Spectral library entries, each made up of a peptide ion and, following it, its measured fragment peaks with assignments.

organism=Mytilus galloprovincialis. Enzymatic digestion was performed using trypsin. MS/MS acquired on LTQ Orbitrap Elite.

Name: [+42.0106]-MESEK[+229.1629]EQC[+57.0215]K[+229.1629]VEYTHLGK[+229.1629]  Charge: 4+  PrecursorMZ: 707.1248
259.274(100%)
257.255(99%)
251.247(91%)
433.296(88%) (y2)
546.380(75%) (y3)
230.170(60%) (intact tag)
110.071(56%) (imm(H))
683.437(24%) (y4)
1804.872(20%)
376.275(16%) (y1)
102.054(15%) (imm(E))
654.365(11%)
136.075(11%) (imm(Y))
815.451(11%)
1807.892(10%)
784.486(10%) (y5)
981.516(10%)
146.063(10%) (a1)
632.307(10%)
767.457(9%) (y5-17)
104.052(9%) (imm(M))
703.379(8%) (int. ESEK[+229.1629])
939.968(8%) (b11^2+)
174.058(8%) (b1)
1005.466(7%) (b6)
746.405(7%) (int. C[+57.0215]K[+229.1629]VE)
596.396(7%)
876.429(6%) (b5)
1202.672(6%)
303.100(6%) (b2)
1436.738(6%)
947.548(6%) (y6)
330.270(5%)
253.254(5%)
223.155(5%)
159.092(5%)
188.159(5%)
925.540(5%)
953.526(5%)
1858.854(5%)
685.368(4%)
1133.527(4%) (b7)
1572.451(4%)
574.341(4%) (int. SEK[+229.1629])
1733.858(4%)
1076.589(4%) (y7)
432.296(4%)
1641.207(4%)
1971.471(4%)
487.307(4%)
386.259(4%)
1667.468(4%)
491.303(4%)
804.437(4%)
1537.824(4%)
1579.688(4%)
832.428(3%)
251.150(3%)
930.405(3%)
1581.717(3%)
301.208(3%)
1013.490(3%)
1339.660(3%)
1139.578(3%)
Reliability: secure, 99%

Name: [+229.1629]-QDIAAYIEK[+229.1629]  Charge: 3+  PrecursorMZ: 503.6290
657.376(100%) (b4)
728.413(82%) (b5)
136.075(55%) (imm(Y))
473.255(46%) (b2)
586.339(25%) (b3)
257.255(16%)
505.317(15%) (y2)
891.476(15%) (b6)
618.400(14%) (y3)
255.261(14%)
251.247(13%)
1410.342(13%)
1410.531(11%)
1494.340(10%)
230.170(10%) (intact tag)
706.449(10%)
1304.718(9%)
1289.506(9%)
1009.121(9%)
261.269(9%)
1139.615(9%)
969.891(8%)
1042.255(8%)
903.387(8%)
783.096(7%)
728.947(7%)
844.037(7%)
663.187(7%)
696.791(7%)
423.636(7%)
713.918(7%)
281.698(6%)
527.835(6%)
575.861(6%)
524.477(6%)
652.446(6%)
376.277(6%) (y1)
196.717(6%)
430.167(6%)
491.423(6%)
262.239(5%)
450.636(5%)
585.616(5%)
361.239(5%)
500.247(5%)
310.663(5%)
238.664(5%)
205.941(5%)
228.387(5%)
414.549(5%)
121.283(5%)
108.925(5%)
182.606(5%)
251.829(5%)
191.119(5%)
236.058(5%)
135.292(4%)
109.811(4%)
239.415(4%)
171.082(4%)
101.071(4%) (imm(Q))
221.406(4%)
224.714(4%)
236.698(4%)
Reliability: secure, 99%

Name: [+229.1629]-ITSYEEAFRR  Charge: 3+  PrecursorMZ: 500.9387
136.075(100%) (imm(Y))
531.334(77%) (b3)
255.261(67%)
175.119(61%) (y1)
259.274(59%)
251.247(57%)
230.170(49%) (intact tag)
102.054(42%) (imm(E))
532.301(41%) (y4-17)
790.381(32%) (y6-17)
1002.452(31%)
315.259(27%) (a1)
343.254(24%) (b1)
1141.512(24%) (y9-17)
1158.548(24%) (y9)
661.338(23%) (y5-17)
823.440(23%) (b5)
444.303(23%) (b2)
694.395(22%) (b4)
110.071(21%)
783.507(20%)
461.263(19%) (y3-17)
666.400(16%) (a4)
120.081(15%) (imm(F))
313.272(15%)
513.323(13%) (b3-18)
1041.489(13%)
503.340(13%) (a3)
686.453(12%)
1458.492(12%)
1040.472(12%) (y8-17)
747.377(10%)
573.373(10%)
319.279(10%)
953.444(10%) (y7-17)
651.312(10%)
678.363(10%) (y5)
158.092(9%) (y1-17)
112.087(9%) (imm(R-17))
116.071(9%)
183.150(9%)
1398.349(8%)
1500.154(8%)
1243.631(8%)
161.141(8%)
287.149(8%)
1354.055(8%)
795.442(8%) (a5)
1098.521(8%)
952.481(8%) (b6)
1407.636(7%)
1222.474(7%)
984.443(7%)
539.628(7%)
779.153(7%)
779.229(6%)
677.707(6%)
393.225(6%)
317.261(6%)
711.352(6%)
659.794(6%)
676.103(6%)
509.191(6%) (int. SYEE)
487.306(5%)
Reliability: secure, 99%